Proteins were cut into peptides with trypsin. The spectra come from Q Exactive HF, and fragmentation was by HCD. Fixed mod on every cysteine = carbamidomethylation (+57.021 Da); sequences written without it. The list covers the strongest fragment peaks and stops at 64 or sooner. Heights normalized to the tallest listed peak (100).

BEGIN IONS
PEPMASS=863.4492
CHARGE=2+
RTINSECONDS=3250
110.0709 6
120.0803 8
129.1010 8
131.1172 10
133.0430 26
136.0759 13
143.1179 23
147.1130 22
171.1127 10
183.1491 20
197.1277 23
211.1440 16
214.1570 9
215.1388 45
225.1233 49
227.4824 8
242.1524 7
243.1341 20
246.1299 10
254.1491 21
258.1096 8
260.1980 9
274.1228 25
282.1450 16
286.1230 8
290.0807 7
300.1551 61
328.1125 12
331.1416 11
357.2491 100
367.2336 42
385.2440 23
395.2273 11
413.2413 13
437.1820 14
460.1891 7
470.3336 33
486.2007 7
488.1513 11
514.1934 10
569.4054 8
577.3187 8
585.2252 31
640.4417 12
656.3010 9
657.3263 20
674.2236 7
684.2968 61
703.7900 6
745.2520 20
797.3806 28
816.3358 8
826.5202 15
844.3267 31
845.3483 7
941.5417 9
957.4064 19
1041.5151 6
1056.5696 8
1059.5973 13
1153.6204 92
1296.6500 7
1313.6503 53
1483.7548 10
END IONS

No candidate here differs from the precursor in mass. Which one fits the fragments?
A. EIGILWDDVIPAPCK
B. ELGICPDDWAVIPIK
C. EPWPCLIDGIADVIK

B, namely ELGICPDDWAVIPIK. Number of matched b and y ions: 8 for A, 17 for B and 2 for C.

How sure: confident
Ions assigned:
357.2491: y3
1153.6204: y10
300.1551: b3
684.2968: int. PDDWAV
1313.6503: y11
225.1233: b2-H2O
215.1388: a2
470.3336: y4
133.0430: Imm-C(cam)
274.1228: int. IC
385.2440: a4
143.1179: int. LG-CO
147.1130: y1
183.1491: int. IP-CO
657.3263: y11++
243.1341: b2
282.1450: b3-H2O
211.1440: int. IP
826.5202: y7
413.2413: b4
328.1125: int. PDD
640.4417: y6
395.2273: b4-H2O
331.1416: int. GIC
171.1127: int. LG
1483.7548: y13
514.1934: int. PDDW
941.5417: y8
260.1980: y2
1056.5696: y9
577.3187: y10++
569.4054: y5
129.1010: y1-H2O
486.2007: int. ICPD
1296.6500: y11-NH3